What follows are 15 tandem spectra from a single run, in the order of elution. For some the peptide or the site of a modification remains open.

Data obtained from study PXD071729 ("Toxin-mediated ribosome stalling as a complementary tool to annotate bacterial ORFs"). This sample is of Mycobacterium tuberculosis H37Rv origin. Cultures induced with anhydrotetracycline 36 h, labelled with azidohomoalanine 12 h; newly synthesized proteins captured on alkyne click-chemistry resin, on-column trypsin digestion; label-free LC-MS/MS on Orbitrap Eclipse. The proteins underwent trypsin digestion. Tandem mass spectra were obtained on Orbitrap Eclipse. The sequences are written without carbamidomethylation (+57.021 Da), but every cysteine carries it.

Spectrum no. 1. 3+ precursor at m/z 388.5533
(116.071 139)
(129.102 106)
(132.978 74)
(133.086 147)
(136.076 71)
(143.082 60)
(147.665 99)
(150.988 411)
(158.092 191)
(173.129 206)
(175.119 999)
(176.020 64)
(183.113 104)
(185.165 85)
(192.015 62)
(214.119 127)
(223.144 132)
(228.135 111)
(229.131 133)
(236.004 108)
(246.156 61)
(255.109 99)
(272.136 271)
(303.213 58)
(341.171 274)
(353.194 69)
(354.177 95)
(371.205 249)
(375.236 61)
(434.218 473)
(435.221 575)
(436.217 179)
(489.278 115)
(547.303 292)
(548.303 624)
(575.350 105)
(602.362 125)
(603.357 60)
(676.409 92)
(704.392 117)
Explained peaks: y1 = 175.119 | y1-NH3 = 158.092 | y5 = 602.362 | y4 = 489.278 | y2 = 303.213
Call: STATSLLGEKR picked at isotope +1, favoured, 70%

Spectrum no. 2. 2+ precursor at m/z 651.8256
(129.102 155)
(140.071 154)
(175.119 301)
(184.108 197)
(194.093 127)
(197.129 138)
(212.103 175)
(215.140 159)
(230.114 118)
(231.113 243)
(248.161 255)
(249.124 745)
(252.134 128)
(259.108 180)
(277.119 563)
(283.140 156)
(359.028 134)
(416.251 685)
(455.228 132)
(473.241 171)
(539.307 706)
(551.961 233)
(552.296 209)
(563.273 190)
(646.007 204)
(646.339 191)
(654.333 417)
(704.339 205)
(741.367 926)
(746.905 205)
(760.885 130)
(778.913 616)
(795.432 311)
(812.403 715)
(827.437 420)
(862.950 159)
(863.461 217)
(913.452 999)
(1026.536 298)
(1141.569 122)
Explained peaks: y9 = 913.452 | y7 = 741.367 | a2 = 249.124 | y8 = 812.403 | y5 = 539.307 | b2 = 277.119 | y6 = 654.333 | y1 = 175.119 | y10 = 1026.536 | b2-H2O = 259.108 | b4-H2O = 473.241 | internal LT = 215.140 | internal LT-H2O = 197.129
Call: EFLTASN[+0.9840]GAVHR, secure, 99%

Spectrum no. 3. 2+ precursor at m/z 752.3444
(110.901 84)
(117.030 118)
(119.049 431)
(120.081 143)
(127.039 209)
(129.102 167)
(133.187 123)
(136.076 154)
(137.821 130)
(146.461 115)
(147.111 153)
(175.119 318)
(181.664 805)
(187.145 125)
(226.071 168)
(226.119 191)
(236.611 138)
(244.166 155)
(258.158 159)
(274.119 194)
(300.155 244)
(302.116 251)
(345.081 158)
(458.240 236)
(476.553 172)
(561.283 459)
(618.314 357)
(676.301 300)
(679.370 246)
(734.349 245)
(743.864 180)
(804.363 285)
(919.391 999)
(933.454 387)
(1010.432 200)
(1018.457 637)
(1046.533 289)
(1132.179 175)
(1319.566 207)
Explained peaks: y9 = 919.391 | y10 = 1018.457 | y6 = 561.283 | y1 = 175.119 | y7 = 676.301 | y8 = 804.363 | b3 = 300.155 | y12 = 1319.566
Call: LADWVDQN[+0.9840]GNAGSR, secure, 98%

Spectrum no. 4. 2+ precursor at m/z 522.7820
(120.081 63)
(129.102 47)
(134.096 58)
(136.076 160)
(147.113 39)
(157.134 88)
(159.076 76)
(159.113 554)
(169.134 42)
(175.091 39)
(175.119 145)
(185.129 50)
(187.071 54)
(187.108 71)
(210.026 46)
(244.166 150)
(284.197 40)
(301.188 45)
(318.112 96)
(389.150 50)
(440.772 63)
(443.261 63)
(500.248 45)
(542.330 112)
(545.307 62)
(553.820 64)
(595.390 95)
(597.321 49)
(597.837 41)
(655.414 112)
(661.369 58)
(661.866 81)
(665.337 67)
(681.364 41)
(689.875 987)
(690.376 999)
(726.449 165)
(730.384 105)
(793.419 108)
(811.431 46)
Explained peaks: y7 = 726.449 | y2 = 244.166 | y6 = 655.414 | y5 = 542.330 | b3 = 318.112 | a2 = 159.076 | y4 = 443.261 | b2 = 187.071 | b4 = 389.150 | y1-H2O = 129.102 | y1 = 147.113
Call: DAMALVAQPK picked at isotope +1, secure, 99%

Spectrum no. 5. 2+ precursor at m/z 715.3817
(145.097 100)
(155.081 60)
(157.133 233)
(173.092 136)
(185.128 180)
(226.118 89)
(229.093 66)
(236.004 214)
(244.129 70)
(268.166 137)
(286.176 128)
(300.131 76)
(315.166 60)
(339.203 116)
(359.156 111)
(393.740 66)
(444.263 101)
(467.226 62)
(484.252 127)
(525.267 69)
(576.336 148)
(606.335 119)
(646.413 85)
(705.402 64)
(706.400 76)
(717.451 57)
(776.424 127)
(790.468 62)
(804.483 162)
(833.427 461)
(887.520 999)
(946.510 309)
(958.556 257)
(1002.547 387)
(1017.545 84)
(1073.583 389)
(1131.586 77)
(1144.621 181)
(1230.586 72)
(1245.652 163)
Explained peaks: y8 = 833.427 | y9 = 946.510 | a2 = 157.133 | b2 = 185.128 | internal PAV = 268.166 | b5 = 484.252 | y10 = 1017.545 | y11 = 1131.586 | internal NNA = 300.131 | internal GGN = 229.093 | b5-NH3 = 467.226
Call: AINNALGGNRPAVY, probable, 90%

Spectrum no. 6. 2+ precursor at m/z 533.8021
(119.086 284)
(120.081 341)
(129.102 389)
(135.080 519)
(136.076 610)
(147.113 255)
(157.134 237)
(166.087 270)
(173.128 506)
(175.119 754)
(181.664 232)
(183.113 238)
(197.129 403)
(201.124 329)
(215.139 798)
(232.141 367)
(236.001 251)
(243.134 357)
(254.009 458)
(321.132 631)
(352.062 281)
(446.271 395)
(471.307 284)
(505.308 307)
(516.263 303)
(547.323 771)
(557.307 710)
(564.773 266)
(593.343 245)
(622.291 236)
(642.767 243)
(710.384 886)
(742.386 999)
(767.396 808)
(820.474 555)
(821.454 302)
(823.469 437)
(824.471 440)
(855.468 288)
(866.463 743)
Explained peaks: y6 = 710.384 | a2 = 215.139 | y5 = 547.323 | y1 = 175.119 | immonium Y = 136.076 | y7 isotope = 824.471 | y7 = 823.469 | y4 = 446.271 | b2 = 243.134
Call: ELLYTAVTR picked at isotope +1, secure, 99%

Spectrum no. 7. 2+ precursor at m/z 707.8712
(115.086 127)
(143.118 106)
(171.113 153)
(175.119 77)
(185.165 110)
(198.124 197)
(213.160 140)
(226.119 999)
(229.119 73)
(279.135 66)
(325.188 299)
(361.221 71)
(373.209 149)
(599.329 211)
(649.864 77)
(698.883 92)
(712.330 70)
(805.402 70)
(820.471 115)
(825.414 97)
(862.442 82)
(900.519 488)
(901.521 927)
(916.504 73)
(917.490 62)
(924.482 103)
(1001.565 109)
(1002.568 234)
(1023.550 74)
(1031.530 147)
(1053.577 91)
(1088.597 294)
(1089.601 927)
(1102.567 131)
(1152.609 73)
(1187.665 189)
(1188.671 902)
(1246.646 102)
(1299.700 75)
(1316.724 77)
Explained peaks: y8 = 820.471 | y12 = 1246.646 | y1 = 175.119
Call: PAPDDVLAAGGLYR, uncertain, 50%

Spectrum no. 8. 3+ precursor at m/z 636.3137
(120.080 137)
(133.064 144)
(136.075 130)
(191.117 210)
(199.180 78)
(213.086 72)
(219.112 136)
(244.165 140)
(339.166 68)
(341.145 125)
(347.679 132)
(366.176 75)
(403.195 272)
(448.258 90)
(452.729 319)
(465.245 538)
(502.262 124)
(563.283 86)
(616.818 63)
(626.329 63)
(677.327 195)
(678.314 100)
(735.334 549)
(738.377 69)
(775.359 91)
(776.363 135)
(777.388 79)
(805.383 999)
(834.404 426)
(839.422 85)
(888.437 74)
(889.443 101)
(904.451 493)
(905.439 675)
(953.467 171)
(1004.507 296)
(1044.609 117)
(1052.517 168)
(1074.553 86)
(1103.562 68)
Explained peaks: -
Call: unknown

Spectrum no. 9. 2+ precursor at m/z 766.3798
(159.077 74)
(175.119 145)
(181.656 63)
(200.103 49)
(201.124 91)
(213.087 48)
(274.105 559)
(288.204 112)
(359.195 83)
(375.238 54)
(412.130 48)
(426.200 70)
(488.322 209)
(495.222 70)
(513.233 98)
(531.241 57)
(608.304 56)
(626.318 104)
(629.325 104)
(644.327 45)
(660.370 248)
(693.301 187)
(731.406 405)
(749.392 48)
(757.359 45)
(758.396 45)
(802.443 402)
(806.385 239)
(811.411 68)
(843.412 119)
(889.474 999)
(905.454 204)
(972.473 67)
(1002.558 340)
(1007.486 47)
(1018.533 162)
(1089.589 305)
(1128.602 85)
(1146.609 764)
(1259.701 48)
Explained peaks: internal SAD = 274.105 | y7 = 806.385 | y8 = 905.454 | y6 = 693.301 | y9 = 1018.533 | y1 = 175.119 | a2 = 159.077
Call: N[+0.9840]AAQQLVLSADNMR, favoured, 80%; or NAAQ[+0.9840]QLVLSADNMR, outside chance, 5%

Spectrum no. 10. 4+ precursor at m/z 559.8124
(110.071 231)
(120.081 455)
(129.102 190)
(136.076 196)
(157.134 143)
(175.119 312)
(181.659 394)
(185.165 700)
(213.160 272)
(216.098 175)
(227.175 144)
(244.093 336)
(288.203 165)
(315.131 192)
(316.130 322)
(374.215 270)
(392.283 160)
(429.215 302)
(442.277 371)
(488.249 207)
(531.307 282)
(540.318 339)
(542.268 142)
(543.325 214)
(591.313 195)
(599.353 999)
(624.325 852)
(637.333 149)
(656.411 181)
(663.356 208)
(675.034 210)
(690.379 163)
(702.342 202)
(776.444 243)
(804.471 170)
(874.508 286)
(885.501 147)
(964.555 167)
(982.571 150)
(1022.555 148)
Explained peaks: y11^2 = 624.325 | a2 = 185.165 | y1 = 175.119 | b17^2 = 874.508 | b2 = 213.160 | immonium H = 110.071 | b11^2 = 543.325 | y19^3 = 675.034 | y4 = 488.249 | y6 = 702.342 | b8 = 804.471 | y18^3 = 637.333 | b20-NH3^2 = 1022.555
Call: VILAAQHAAIPPTLHVDEPSR picked at isotope +1, probable, 85%

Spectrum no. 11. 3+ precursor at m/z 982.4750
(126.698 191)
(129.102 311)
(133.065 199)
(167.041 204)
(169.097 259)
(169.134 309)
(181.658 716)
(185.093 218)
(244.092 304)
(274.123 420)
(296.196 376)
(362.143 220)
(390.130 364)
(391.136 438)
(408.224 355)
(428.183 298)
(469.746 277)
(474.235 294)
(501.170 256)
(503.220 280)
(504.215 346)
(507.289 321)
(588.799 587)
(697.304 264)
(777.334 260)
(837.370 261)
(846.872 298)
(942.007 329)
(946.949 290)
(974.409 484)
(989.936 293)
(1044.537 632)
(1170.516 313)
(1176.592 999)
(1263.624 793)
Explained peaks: y10 = 1176.592 | y11 = 1263.624 | y10^2 = 588.799 | b8 = 974.409 | b2 = 274.123 | internal PVV = 296.196 | y3 = 408.224 | y4 = 507.289 | b10 = 1170.516 | y1-H2O = 129.102 | b4 = 474.235
Call: ICLSPDQCPVVNEGLSPSQDEIVW[+3.9949]AK, outside chance, 35%

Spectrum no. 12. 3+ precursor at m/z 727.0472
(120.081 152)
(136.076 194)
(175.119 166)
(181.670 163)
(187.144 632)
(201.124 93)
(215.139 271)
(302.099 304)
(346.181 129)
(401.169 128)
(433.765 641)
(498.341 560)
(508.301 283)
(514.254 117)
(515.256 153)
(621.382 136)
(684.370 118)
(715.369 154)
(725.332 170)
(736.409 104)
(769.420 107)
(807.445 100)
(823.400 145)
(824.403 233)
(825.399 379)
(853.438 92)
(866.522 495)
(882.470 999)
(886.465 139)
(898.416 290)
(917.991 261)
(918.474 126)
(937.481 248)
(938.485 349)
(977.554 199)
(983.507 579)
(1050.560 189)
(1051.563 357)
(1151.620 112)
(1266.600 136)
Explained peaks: y4 = 508.301 | y9 = 977.554 | immonium Y = 136.076 | y1 = 175.119 | y14-NH3^2 = 715.369 | y17^2 = 886.465 | y5 = 621.382 | y6 = 736.409 | y7 = 807.445
Call: VGYSPIDGPESVGLADLPHVR picked at isotope +1, probable, 90%

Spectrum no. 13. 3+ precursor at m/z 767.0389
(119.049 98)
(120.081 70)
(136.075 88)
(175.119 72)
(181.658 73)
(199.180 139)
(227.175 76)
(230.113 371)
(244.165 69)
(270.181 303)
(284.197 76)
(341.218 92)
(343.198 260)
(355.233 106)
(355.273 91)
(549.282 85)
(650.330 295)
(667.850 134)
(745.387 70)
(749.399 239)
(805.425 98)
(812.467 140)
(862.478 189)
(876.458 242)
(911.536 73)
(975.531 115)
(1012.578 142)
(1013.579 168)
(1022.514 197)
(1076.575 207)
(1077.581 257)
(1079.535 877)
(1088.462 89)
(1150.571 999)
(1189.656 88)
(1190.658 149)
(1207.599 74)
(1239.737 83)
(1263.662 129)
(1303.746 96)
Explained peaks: -
Call: unassigned

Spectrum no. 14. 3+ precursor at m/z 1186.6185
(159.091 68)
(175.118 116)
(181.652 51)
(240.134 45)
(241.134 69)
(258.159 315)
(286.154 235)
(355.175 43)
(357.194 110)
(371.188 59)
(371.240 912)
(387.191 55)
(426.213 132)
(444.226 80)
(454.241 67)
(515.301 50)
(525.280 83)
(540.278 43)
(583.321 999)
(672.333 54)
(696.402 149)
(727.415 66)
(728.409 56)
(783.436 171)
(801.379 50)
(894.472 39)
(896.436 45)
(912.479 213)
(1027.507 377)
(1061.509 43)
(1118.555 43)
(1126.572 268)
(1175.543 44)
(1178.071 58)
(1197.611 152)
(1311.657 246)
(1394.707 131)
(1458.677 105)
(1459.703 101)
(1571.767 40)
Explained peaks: y5 = 583.321 | y3 = 371.240 | y9 = 1027.507 | internal WV-CO = 258.159 | y10 = 1126.572 | y12 = 1311.657 | internal WV = 286.154 | y8 = 912.479 | y7 = 783.436 | y11 = 1197.611 | y6 = 696.402 | y1 = 175.118 | internal WVA = 357.194 | y13 = 1458.677 | internal WVAS = 444.226 | immonium W = 159.091 | y21-NH3^2 = 1178.071 | internal ASVE = 387.191 | b3-H2O = 240.134 | y14 = 1571.767 | y8-H2O = 894.472
Call: VSALKALEGDAKWVASVEELM[+15.9949]NAVDESIPDPVR picked at isotope +3, probable, 90%

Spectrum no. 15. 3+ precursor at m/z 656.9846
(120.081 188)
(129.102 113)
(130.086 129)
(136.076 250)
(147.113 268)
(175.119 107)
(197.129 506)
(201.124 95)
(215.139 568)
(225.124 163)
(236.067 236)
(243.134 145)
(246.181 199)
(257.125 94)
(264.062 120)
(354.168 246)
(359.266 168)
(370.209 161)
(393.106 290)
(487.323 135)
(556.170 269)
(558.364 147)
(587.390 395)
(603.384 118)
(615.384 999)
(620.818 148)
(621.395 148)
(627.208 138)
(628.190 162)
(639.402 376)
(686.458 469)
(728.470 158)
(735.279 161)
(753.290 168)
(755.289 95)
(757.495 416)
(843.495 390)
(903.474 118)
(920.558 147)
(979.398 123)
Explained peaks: y6 = 615.384 | a2 = 215.139 | y8 = 843.495 | y1 = 147.113 | b3-H2O = 354.168 | y2 = 246.181 | immonium F = 120.081 | y3 = 359.266 | b6 = 753.290 | b2-H2O = 225.124 | b6-H2O = 735.279 | internal LGAQ = 370.209 | y7 = 728.470 | y5 = 558.364 | b2 = 243.134 | y4 = 487.323 | y1-NH3 = 130.086 | b8-H2O = 979.398 | y1-H2O = 129.102 | internal GAQ = 257.125
Call: EIELEDPFEDLGAQLVK and an aluminium ion in place of three protons (+23.958 Da), position not fixed by the fragments, probable, 90%